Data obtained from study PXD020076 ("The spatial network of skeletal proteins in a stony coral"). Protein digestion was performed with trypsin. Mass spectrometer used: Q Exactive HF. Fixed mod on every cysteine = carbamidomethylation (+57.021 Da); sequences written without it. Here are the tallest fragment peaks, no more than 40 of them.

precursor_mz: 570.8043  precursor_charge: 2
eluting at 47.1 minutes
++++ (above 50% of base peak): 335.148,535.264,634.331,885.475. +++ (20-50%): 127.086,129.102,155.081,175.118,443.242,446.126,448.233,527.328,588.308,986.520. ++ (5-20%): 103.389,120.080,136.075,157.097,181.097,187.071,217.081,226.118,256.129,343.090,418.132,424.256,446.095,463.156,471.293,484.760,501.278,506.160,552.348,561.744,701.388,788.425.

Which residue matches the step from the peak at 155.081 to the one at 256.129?
The separation is 101.048, consistent with threonine (T) at residue mass 101.048.

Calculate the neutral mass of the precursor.
1139.594 Da, i.e. (m/z − 1.00728) × 2.

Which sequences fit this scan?
GPTPSLSTGPAR
Confidence: 99%

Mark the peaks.
y9 = 885.475 | y1 = 175.118 | y6 = 588.308 | b2 = 155.081 | a2 = 127.086 | y9^2+ = 443.242 | y10 = 986.520 | y7 = 701.388 | y10-H2O^2+ = 484.760 | y8 = 788.425 | b3 = 256.129 | y5 = 501.278 | int(GPA) = 226.118

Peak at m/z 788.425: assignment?
The peak at m/z 788.425 is the ion y8, which here means the last 8 residues (SLSTGPAR), charge 1+.

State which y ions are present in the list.
y1, y5, y6, y7, y8, y9 and y10.

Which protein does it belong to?
MAM and LDL-receptor class A domain-containing protein 1 (MALRD1, A0A2B4S394), residues 6895 to 6906.